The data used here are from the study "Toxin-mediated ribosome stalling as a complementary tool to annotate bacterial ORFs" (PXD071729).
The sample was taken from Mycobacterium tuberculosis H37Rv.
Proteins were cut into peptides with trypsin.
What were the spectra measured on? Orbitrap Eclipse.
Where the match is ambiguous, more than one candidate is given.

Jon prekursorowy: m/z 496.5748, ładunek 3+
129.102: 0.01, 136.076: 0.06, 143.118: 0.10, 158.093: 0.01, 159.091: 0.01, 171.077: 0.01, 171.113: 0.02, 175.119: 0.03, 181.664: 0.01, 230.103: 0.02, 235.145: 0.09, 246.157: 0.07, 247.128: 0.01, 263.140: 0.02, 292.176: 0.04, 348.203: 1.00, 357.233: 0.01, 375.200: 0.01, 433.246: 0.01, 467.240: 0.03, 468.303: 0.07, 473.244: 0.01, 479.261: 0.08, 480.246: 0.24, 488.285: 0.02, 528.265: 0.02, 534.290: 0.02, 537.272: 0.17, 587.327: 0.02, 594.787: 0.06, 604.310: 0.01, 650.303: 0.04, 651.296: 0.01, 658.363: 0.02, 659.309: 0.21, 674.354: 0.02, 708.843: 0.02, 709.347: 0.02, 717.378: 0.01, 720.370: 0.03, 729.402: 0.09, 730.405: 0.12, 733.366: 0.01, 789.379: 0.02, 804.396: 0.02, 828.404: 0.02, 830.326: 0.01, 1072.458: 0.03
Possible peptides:
#1 AVEDQRDGELEAR: 0.99
Mods: none | Calculated monoisotopic mass: 1486.7012 Da | Precursor mass error: +0.9 ppm | Intensity explained: 28% | Protein's organism: Mycobacterium tuberculosis | Residues whose order the peaks leave open: G8-E9
Ions assigned: 143.118 a2 | 158.093 y1-NH3 | 171.113 b2 | 175.119 y1 | 246.157 y2 | 375.200 y3 | 473.244 y8^2+ | 488.285 y4 | 528.265 y9-H2O^2+ | 537.272 y9^2+ | 594.787 y10^2+ | 650.303 y11-H2O^2+ | 659.309 y11^2+ | 674.354 y6 | 708.843 y12^2+ | 709.347 y12^2+ M+1 | 789.379 y7